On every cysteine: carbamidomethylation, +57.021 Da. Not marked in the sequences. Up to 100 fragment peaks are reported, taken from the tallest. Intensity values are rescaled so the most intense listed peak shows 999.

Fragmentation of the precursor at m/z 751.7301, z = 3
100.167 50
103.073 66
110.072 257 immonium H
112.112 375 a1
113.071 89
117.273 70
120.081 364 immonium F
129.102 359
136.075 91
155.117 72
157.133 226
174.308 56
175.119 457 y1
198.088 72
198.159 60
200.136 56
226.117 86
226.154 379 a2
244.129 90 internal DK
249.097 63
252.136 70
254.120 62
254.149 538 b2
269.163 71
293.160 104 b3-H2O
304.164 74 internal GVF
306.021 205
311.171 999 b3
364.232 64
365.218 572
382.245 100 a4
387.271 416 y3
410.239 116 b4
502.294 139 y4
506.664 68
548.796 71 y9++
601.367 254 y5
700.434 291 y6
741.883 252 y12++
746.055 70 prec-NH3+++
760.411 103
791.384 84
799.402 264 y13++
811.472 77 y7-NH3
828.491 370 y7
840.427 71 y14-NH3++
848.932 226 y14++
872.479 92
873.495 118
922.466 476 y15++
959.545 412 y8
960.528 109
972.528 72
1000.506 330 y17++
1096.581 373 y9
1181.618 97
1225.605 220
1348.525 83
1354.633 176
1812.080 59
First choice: (+26.02)-INGVFVDKEEHMQVVDLVR (confidence 0.80)
Measured neutral mass: 2252.168 Da

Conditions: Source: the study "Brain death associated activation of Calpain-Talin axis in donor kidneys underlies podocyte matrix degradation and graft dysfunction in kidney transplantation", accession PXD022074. Species of origin: Homo sapiens. The sample: run type: fraction series; material: kidney cortex biopsy, pooled; fraction: gel slice 11. Peptides were generated by digestion with trypsin. Spectra were acquired on Q Exactive HF.